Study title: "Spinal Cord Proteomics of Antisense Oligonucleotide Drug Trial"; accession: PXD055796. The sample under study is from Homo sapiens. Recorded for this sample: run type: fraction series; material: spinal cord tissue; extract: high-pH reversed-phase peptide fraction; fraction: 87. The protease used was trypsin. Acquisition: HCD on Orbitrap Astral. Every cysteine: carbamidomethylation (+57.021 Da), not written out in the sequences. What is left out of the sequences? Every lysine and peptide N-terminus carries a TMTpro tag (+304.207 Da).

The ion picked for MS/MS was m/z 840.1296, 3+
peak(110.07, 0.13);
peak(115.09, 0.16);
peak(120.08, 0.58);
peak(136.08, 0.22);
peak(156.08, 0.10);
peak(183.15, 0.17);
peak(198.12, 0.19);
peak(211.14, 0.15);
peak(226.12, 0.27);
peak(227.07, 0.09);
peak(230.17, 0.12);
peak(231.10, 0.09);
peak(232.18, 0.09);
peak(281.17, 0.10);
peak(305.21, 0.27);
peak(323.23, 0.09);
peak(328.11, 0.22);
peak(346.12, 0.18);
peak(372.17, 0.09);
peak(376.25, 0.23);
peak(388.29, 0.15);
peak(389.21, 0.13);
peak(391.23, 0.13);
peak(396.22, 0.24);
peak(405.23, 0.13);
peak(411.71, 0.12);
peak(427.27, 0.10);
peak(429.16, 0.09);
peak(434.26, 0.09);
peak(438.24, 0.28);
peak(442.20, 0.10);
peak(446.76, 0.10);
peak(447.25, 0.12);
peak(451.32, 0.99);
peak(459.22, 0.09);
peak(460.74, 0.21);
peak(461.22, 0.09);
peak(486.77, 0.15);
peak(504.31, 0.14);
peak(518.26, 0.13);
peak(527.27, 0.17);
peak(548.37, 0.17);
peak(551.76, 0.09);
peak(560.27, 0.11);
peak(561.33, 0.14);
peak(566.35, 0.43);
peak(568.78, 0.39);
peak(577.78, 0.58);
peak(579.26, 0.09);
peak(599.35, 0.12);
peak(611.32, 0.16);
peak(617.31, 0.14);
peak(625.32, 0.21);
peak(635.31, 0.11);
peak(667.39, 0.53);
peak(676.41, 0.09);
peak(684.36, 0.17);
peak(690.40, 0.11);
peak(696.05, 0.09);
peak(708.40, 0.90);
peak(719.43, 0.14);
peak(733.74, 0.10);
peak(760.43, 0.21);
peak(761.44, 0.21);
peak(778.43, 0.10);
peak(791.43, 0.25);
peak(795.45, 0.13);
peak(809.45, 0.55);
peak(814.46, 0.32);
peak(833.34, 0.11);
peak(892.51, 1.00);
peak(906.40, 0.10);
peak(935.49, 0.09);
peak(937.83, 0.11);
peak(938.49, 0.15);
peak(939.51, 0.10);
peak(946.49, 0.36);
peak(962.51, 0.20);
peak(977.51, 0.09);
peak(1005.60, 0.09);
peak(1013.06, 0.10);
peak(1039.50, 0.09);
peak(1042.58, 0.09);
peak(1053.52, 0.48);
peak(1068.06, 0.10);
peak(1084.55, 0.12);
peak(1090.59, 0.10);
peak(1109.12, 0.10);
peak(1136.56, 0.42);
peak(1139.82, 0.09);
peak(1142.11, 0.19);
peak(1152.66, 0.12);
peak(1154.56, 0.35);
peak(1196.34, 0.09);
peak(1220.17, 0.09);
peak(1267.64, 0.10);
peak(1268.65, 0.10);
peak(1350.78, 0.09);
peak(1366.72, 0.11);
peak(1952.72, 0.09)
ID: AQGFTEDTIVFLPQTDK
How sure: 0.99
Runners-up: none
Mods: only the fixed ones
Calculated mass: 2517.3612 Da
Mass error: +2.3 ppm
Share of listed intensity explained: 51%
Cleavages seen: 16 of 16
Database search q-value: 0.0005
Protein match: Prostaglandin-H2 D-isomerase (PTGDS, P41222)
Residues: 169-185
Organism: Homo sapiens
Precursor neutral mass: 2517.367 Da
Stretches of unproven order: none
Ions assigned: 120.08 [imm F], 183.15 [int. LP-CO], 198.12 [int. PQ-CO], 211.14 [int. LP], 226.12 [int. PQ], 231.10 [int. TE], 305.21 [intact tag], 328.11 [int. TED-H2O], 346.12 [int. TED], 376.25 [b1], 438.24 [y5-NH3(2+)], 446.76 [y5(2+)], 451.32 [y1], 504.31 [b2], 561.33 [b3], 566.35 [y2], 667.39 [y3], 690.40 [b4-H2O], 708.40 [b4], 778.43 [y4-NH3], 791.43 [b5-H2O], 795.45 [y4], 809.45 [b5], 892.51 [y5], 938.49 [b6], 1005.60 [y6], 1053.52 [b7], 1136.56 [b8-H2O], 1152.66 [y7], 1154.56 [b8], 1267.64 [b9], 1268.65 [b9 isotope], 1366.72 [b10]